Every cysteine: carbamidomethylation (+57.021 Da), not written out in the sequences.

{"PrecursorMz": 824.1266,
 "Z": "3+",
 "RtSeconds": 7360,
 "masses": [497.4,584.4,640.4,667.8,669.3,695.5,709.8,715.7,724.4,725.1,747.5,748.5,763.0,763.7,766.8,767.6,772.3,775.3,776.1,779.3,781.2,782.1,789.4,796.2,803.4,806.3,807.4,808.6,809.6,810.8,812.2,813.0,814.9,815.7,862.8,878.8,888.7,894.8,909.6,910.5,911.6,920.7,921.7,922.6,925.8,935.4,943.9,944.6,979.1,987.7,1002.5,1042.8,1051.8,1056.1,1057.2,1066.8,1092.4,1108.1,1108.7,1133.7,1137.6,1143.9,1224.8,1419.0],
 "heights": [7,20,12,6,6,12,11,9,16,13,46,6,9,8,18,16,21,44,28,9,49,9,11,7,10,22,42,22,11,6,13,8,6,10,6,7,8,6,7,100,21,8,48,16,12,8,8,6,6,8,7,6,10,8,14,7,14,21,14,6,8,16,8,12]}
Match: K(+8)TTTVGVIIPDISNIYYSQLAR(+10) (prob. 0.99)
Theoretical neutral mass: 2469.3598 Da
Mass error: -0.7 ppm
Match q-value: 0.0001
Species: Staphylococcus aureus
Order taken from the database: K1-T3, T4-V7, P10-D11, L20-A21
Identified fragments: [(910.5, "y7"), (781.2, "b15++"), (921.7, "b9"), (747.5, "y6"), (775.3, "y13++"), (772.3, "b15-H2O++"), (1108.1, "b20++ or y20-H2O++"), (911.6, "y7 13C"), (584.4, "y5"), (922.6, "b9 13C"), (1143.9, "b21++"), (724.4, "b14++"), (695.5, "b7"), (1051.8, "b19++"), (715.7, "b14-H2O++"), (1137.6, "y9"), (888.7, "y15++"), (1224.8, "y10"), (987.7, "b18++"), (497.4, "y4"), (1066.8, "y19++"), (748.5, "y6 13C"), (1133.7, "b11"), (1042.8, "b19-H2O++"), (669.3, "y11++"), (862.8, "b16++")]

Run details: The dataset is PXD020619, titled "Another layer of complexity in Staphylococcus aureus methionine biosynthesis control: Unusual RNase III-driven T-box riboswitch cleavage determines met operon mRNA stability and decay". Sample organism: Staphylococcus aureus subsp. aureus str. Newman. Proteins were subjected to digestion with trypsin. Spectra were acquired by CID fragmentation. Fragment masses are of low resolution, good to about 0.5 m/z.